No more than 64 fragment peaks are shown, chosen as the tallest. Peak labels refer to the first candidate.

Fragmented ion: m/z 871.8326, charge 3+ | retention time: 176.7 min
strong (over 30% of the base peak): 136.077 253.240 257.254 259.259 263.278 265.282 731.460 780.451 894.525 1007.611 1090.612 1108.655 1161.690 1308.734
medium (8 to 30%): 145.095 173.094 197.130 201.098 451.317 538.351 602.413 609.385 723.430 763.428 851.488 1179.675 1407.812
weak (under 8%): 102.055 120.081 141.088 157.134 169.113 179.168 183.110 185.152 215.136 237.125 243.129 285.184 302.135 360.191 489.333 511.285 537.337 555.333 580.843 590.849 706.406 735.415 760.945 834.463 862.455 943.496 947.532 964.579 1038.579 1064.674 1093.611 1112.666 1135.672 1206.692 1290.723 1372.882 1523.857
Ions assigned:
- 451.317: y1+
- 538.351: y2+
- 609.385: y3+
- 723.430: y4+
- 780.451: y5+
- 851.488: y6+
- 964.579: y7+
- 1093.611: y8+
- 1206.692: y9+
- 489.333: b2+
- 602.413: b3+
- 731.460: b4+
- 894.525: b5+
- 1007.611: b6+
- 1108.655: b7+
- 1179.675: b8+
- 1308.734: b9+
- 1407.812: b10+
- 706.406: y4-NH3+
- 763.428: y5-NH3+
- 834.463: y6-NH3+
- 947.532: y7-NH3+
- 1161.690: b8-H2O+
- 1290.723: b9-H2O+
- 302.135: int. TAE
- 102.055: imm. E
- 136.077: imm. Y
Candidate sequences: {"(+304.21)-AILEYLTAEVLELAGNASK(+304.21)": "99%"}
Calculated mass: 2612.4922 Da | Intensity explained: 59% | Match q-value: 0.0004 | Neutral mass: 2612.476 Da | Termini: one end was not made by the enzyme | Residues whose order the peaks leave open: A1-I2

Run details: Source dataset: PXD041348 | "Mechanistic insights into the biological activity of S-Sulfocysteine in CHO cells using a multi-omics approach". Organism: Cricetulus griseus. The sample: run type: fraction series; strain: CHO-K1 GS; material: cells; extract: tryptic peptides, high pH reversed-phase fraction; fraction: fraction 4. Cleavage enzyme: trypsin. Which instrument? timsTOF Pro.